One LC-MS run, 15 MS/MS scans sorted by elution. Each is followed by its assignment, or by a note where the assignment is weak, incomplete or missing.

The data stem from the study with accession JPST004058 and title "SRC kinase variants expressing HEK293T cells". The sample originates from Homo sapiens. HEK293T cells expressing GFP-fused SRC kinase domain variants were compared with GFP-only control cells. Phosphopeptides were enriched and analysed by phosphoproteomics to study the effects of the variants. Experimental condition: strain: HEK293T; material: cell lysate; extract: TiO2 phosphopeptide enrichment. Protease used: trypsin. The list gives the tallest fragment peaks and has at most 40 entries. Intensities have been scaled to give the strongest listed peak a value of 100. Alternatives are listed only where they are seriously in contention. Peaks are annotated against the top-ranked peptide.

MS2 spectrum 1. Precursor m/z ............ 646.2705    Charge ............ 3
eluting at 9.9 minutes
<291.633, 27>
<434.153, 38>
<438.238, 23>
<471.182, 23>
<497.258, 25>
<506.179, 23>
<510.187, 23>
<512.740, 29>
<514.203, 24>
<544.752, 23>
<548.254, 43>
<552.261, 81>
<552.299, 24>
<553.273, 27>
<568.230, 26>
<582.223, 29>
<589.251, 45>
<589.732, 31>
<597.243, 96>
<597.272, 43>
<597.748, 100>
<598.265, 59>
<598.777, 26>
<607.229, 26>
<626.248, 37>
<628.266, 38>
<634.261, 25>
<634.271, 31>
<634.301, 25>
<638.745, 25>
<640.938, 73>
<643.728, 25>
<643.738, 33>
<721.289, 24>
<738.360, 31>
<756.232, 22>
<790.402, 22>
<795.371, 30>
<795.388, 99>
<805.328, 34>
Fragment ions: y6 = 552.261, y8 +SV = 738.360, y9 +G = 795.388, y14^2 = 721.289, b7^2 = 434.153, b12^2 = 643.738, y7-NH3 = 634.301
Leading candidate: PSSHSQY[Phospho]TSSGSVSSSGSK
Chance of being right: 80%
Observed mass: 1935.790 Da

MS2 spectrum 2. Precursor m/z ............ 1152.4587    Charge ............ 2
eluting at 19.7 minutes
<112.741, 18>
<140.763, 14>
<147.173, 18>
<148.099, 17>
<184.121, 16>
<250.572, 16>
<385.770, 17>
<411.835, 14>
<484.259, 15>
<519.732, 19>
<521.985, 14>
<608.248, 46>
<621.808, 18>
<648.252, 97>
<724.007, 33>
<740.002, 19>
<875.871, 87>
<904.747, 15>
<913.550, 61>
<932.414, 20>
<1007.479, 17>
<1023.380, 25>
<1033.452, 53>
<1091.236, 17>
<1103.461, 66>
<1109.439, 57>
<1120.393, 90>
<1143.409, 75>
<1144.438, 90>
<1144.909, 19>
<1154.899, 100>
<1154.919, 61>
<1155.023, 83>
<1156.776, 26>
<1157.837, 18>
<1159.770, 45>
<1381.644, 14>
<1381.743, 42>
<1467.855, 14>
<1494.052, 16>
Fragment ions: y8 = 932.414, y9 +T = 1033.452, b5 = 648.252
Leading candidate: ESDRC[Carbamidomethyl]TS[Phospho]HSETPTVDDEEK isolated at M+2
Chance of being right: 20%
Runners-up: ESDRC[Carbamidomethyl]TSHS[Phospho]ETPTVDDEEK isolated at M+2, probability 10%; ES[Phospho]DRC[Carbamidomethyl]TSHSETPTVDDEEK isolated at M+2, probability 10%
Observed mass: 2302.903 Da (M+2 peak)

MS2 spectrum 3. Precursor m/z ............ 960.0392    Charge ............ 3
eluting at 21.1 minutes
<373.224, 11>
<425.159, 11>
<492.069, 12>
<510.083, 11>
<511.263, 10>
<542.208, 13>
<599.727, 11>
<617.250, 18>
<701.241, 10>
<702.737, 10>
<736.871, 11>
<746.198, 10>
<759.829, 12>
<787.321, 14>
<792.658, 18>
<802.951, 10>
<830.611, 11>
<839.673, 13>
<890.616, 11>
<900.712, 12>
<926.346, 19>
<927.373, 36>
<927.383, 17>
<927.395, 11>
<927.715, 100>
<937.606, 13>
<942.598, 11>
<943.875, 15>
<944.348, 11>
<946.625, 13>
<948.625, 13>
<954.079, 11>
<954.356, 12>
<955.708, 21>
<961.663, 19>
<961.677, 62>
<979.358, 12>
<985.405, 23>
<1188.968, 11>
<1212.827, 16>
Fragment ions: -
Leading candidate: no confident match
Observed mass: 2877.096 Da

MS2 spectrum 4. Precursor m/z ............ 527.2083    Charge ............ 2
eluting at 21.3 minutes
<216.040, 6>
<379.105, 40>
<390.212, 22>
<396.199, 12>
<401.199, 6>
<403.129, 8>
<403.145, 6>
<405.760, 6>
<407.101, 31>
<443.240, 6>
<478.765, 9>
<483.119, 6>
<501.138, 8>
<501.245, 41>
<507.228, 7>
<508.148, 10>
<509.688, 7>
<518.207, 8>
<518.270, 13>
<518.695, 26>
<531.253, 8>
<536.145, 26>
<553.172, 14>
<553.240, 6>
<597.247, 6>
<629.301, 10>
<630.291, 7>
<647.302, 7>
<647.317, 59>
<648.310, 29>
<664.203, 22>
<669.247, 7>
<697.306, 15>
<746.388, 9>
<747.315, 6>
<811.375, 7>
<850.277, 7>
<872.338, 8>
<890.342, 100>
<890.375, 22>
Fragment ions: y3 +WGK = 390.212, y4 +Q = 518.270, y5 +E = 647.317, y6 +Y[Phospho] = 890.342, b2 +YY[Phospho] = 407.101, b3 +E = 536.145, b4 +Q = 664.203, b5 +W = 850.277, y4-NH3 = 501.245, y5-H2O = 629.301, y5-NH3 = 630.291, y6-H2O = 872.338, a2 = 379.105, a3 = 508.148, parent-H2O^2 = 518.207, parent-NH3^2 = 518.695, internal Y[Phospho]EQ = 501.138
Leading candidate: YY[Phospho]EQWGK
Chance of being right: 90%
Runners-up: Y[Phospho]YEQWGK, probability 5%
Molecular formula: C47H61N10O16P
Error: +1.5 ppm
Bond coverage: 5 of 6
Protein's organism: Homo sapiens
Observed mass: 1052.402 Da
Cleavage: one end was not made by the enzyme

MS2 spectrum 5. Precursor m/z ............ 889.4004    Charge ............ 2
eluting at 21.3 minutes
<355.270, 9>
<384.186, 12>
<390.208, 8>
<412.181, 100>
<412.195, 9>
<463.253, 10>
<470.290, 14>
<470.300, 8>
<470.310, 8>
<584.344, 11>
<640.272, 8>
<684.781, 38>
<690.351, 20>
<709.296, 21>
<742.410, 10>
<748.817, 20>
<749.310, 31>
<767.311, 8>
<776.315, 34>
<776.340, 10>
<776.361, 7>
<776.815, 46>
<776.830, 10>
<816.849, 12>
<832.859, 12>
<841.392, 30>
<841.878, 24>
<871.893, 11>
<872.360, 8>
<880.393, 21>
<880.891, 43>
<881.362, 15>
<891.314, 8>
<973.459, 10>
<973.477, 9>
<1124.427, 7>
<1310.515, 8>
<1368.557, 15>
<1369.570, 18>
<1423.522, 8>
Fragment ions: -
Leading candidate: none found
Observed mass: 1776.786 Da

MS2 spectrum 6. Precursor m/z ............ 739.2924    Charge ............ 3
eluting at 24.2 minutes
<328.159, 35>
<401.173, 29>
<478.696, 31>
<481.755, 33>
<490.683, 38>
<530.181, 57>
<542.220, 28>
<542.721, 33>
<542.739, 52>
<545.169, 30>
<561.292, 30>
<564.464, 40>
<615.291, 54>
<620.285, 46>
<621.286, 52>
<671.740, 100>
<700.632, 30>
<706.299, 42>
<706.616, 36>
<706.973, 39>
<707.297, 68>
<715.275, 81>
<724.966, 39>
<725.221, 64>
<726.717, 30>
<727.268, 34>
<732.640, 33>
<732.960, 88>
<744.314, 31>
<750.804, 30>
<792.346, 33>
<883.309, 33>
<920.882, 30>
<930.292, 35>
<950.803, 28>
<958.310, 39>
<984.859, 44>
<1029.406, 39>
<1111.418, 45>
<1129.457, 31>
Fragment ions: y7 = 715.275, y8 +Y[Phospho] = 958.310, y9^2 +T = 530.181, y12^2 +PDA = 671.740, y16^2 = 920.882, b13^2 = 750.804, b12-H2O^2 = 620.285, parent-H3PO4^3 = 706.299, parent-H2O^3 = 732.960
Leading candidate: ASESSKPWPDATY[Phospho]GTGS[Phospho]ASR isolated at M+1
Chance of being right: 20%
Runners-up: ASESSKPWPDATY[Phospho]GTGSAS[Phospho]R isolated at M+1, probability 15%; ASESSKPWPDATY[Phospho]GT[Phospho]GSASR isolated at M+1, probability 10%
Observed mass: 2214.855 Da (M+1 peak)

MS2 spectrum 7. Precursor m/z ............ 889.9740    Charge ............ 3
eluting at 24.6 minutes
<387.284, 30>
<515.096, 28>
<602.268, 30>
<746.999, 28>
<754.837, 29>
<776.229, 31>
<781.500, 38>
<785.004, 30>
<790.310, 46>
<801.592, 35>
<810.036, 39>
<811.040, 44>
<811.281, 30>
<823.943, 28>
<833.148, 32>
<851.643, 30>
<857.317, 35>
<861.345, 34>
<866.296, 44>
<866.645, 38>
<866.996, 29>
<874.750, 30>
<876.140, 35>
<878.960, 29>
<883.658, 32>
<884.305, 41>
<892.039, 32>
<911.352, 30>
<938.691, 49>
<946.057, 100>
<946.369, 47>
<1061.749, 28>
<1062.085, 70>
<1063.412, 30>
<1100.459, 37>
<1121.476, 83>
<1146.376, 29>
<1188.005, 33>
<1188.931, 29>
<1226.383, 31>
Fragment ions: y5 = 790.310, y18^3 = 866.296, y16-NH3^2 = 1146.376, y17-NH3^2 = 1226.383, parent-H3PO4^3 = 857.317, parent-NH3^3 = 884.305
Leading candidate: AQC[Carbamidomethyl]Y[Phospho]MDTEQY[Phospho]EEAVRDY[Phospho]EK
Chance of being right: 20%
Runners-up: AQC[Carbamidomethyl]Y[Phospho]MDT[Phospho]EQYEEAVRDY[Phospho]EK, probability 15%
Observed mass: 2666.900 Da

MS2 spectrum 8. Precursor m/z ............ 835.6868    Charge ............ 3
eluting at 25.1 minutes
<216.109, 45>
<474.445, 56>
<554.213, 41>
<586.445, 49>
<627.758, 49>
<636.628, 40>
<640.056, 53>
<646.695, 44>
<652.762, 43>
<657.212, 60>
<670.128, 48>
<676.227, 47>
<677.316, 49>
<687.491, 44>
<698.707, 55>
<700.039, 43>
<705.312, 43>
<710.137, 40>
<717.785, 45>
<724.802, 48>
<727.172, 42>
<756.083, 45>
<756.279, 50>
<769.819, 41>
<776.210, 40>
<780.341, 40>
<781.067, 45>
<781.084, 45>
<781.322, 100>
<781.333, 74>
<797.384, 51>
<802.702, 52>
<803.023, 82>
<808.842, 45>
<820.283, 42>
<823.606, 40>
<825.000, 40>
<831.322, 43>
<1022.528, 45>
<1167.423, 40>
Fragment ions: -
Leading candidate: unknown
Observed mass: 2504.039 Da

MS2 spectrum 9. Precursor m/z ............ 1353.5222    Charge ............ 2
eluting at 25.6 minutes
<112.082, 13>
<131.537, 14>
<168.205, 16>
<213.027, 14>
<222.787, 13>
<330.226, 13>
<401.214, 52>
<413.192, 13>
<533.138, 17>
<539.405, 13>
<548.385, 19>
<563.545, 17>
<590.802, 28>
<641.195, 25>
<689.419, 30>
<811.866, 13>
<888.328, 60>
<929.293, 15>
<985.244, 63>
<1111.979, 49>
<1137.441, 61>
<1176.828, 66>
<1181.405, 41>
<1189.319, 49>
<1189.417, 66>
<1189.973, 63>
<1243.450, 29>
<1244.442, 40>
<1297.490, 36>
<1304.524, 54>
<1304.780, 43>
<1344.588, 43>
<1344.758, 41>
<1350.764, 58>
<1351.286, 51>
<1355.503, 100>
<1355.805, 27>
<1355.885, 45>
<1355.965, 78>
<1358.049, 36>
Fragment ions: y3 +PER = 401.214, y6 +EY[Phospho]D = 888.328, y9 +PEE = 1243.450, y9 M+1 = 1244.442
Leading candidate: ALEEEEDDRPYDPEEEY[Phospho]DPER isolated at M+1
Chance of being right: 40%
Observed mass: 2705.030 Da (M+1 peak)

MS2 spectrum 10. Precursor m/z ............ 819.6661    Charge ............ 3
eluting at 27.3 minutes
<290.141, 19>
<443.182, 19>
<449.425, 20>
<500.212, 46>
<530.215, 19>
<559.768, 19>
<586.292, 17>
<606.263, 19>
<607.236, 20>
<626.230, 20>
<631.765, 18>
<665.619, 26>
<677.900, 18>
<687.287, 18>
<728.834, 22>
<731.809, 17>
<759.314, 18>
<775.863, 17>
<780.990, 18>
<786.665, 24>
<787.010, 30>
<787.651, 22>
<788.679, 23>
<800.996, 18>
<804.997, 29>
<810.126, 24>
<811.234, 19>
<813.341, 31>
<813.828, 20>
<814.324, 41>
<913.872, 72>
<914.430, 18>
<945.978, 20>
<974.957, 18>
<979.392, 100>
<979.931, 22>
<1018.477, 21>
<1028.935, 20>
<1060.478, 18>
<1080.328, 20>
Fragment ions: y2 +DR = 290.141, y6 = 606.263, y11^2 = 631.765, y13^2 +EA = 731.809, y14^2 +Y = 813.341, y16^2 +SN = 913.872, y17^2 +M = 979.392, y18^2 +V = 1028.935, b5 = 500.212, y18-H3PO4^2 = 979.931, b8-H2O = 814.324, parent-H3PO4^3 = 787.010
Leading candidate: GN[Deamidated]NNVMSNYEAYKPS[Phospho]TGAMGDR
Chance of being right: 30%
Runners-up: GNN[Deamidated]NVMSNYEAYKPS[Phospho]TGAMGDR, probability 20%; GNNN[Deamidated]VMSNYEAYKPS[Phospho]TGAMGDR, probability 10%
Observed mass: 2455.976 Da

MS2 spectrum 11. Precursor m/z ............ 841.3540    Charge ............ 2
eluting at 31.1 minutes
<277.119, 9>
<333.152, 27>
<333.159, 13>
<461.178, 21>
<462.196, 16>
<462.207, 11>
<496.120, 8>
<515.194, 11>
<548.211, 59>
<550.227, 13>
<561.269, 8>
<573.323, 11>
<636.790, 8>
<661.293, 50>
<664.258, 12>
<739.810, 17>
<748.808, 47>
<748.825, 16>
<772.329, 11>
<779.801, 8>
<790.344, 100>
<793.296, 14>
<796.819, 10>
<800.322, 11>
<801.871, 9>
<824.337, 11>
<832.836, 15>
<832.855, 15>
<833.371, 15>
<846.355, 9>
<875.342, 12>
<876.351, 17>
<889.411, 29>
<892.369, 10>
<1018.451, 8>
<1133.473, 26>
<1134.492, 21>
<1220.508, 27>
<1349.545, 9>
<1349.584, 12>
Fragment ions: y3 +Y[Phospho]AK = 461.178, y4 +S = 548.211, y5 +L = 661.293, y6 +E = 790.344, y7 +V = 889.411, y8 +E = 1018.451, y9 +D = 1133.473, y10 +S = 1220.508, y11 +E = 1349.545, y12^2 +F = 748.808, b3 +ANF = 333.159, b4 +E = 462.196, b6 +SD = 664.258, b7 +E = 793.296, b8 +V = 892.369, b10 +EL = 1134.492, y6-H2O = 772.329, y12-H2O^2 = 739.810, y13-H2O^2 = 796.819, b8-NH3 = 875.342, parent-NH3^2 = 832.836, internal FE = 277.119
Leading candidate: ANFESDEVELSY[Phospho]AK
Chance of being right: 99%
Molecular formula: C70H105N16O30P
Error: +0.9 ppm
Bond coverage: 10 of 13
Protein's organism: Homo sapiens
Observed mass: 1680.693 Da
Cleavage: one end was not made by the enzyme

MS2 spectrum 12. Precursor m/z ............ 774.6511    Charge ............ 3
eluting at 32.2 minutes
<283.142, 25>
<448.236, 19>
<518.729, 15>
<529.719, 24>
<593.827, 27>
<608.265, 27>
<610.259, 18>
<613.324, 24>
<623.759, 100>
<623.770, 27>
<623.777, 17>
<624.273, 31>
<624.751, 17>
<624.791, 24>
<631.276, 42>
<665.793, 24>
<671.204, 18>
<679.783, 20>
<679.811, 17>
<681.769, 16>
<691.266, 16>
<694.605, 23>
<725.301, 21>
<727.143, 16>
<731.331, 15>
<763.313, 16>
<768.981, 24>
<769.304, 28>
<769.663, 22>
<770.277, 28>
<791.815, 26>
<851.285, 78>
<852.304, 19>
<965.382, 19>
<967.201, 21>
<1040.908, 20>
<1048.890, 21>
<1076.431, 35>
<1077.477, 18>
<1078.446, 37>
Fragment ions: y3 +IC[Carbamidomethyl]R = 448.236, y4 +C[Carbamidomethyl] = 608.265, y5 +Y[Phospho] = 851.285, y9^2 = 623.759, y16^2 = 1048.890, b9 = 1076.431, b12^2 +PNA = 679.783, b9-H2O^2 = 529.719, parent-NH3^3 = 768.981
Leading candidate: PKPEC[Carbamidomethyl]EGYDPNALY[Phospho]C[Carbamidomethyl]IC[Carbamidomethyl]R
Chance of being right: 90%
Molecular formula: C95H145N26O34PS3
Error: -0.1 ppm
Bond coverage: 6 of 17
Protein's organism: Homo sapiens
Observed mass: 2320.931 Da

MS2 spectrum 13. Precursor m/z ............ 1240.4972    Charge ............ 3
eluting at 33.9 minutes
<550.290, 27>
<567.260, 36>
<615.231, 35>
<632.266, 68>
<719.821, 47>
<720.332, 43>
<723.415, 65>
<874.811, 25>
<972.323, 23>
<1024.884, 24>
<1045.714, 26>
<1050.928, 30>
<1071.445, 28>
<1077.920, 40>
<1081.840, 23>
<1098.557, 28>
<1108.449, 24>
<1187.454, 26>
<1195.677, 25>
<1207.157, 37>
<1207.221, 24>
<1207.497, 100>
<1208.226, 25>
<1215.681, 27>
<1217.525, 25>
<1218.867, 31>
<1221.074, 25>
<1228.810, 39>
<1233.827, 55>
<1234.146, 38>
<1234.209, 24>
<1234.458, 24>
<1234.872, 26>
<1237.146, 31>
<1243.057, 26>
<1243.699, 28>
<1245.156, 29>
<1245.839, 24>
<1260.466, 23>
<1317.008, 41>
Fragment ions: y7 = 723.415, b7 = 632.266, b7-NH3 = 615.231, b11-NH3 = 1071.445, parent-H3PO4^3 = 1207.157, parent-H2O^3 = 1233.827, parent-NH3^3 = 1234.146, parent-H3PO4^3 M+1 = 1207.497
Leading candidate: QGSGSSQPMEVQEGY[Phospho]GFGSGDDPYSS[Phospho]AEPHVSGVK isolated at M+2
Chance of being right: 10%
Runners-up: QGSGSSQPMEVQEGYGFGSGDDPYS[Phospho]S[Phospho]AEPHVSGVK isolated at M+2, probability 10%; QGSGSSQPMEVQEGY[Phospho]GFGSGDDPY[Phospho]SSAEPHVSGVK isolated at M+2, probability 10%; QGSGSSQPMEVQEGYGFGSGDDPY[Phospho]SS[Phospho]AEPHVSGVK isolated at M+2, probability 5%
Observed mass: 3718.470 Da (M+2 peak)

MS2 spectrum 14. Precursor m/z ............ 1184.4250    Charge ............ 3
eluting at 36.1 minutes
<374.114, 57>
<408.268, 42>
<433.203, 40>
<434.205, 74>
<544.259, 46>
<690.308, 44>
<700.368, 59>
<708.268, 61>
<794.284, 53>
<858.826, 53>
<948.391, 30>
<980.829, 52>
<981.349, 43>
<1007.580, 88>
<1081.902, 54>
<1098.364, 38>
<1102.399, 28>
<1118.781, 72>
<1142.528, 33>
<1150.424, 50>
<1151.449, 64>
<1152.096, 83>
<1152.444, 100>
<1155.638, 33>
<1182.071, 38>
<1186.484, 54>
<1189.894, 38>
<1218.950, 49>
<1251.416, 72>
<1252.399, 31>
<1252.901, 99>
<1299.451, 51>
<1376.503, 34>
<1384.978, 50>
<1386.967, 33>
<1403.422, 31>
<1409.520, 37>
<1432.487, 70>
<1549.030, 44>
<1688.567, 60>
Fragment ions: y3 +EER = 433.203, y5 +EQ = 690.308, y7 +EE = 948.391, y12^2 = 794.284, y13^2 +E = 858.826, y15^2 +DE = 980.829, y18^2 +PEL = 1150.424, b10 = 1251.416, y23-NH3^2 = 1409.520, parent-H3PO4^3 = 1151.449
Leading candidate: Y[Phospho]EDEVFGDSEPELDEES[Phospho]EDEVEEEQEER isolated at M+1
Chance of being right: 30%
Runners-up: YEDEVFGDS[Phospho]EPELDEES[Phospho]EDEVEEEQEER isolated at M+1, probability 15%
Observed mass: 3550.253 Da (M+1 peak)

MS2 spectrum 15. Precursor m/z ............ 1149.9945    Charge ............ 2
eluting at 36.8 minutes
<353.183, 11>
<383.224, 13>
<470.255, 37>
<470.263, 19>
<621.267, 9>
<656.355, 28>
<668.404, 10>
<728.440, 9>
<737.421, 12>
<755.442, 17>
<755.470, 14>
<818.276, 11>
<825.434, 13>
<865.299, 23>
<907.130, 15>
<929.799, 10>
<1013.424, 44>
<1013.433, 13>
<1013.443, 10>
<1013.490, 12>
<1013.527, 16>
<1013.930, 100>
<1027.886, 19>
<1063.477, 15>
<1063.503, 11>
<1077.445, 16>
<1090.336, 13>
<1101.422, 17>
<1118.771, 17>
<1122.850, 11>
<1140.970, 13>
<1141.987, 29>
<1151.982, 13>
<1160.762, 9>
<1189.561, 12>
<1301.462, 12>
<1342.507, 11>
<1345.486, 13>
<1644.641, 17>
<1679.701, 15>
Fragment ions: y5 = 621.267, y10 = 1342.507, y17^2 = 1013.433, b5 = 470.263, b4-H2O = 353.183, b8-H2O = 737.421
Leading candidate: SSVPVSVVSDSYDIY[Phospho]NAC[Carbamidomethyl]EK
Chance of being right: 40%
Runners-up: SSVPVSVVSDSY[Phospho]DIYNAC[Carbamidomethyl]EK, probability 35%; SSVPVSVVSDS[Phospho]YDIYNAC[Carbamidomethyl]EK, probability 15%
Protein's organism: Homo sapiens
Observed mass: 2297.974 Da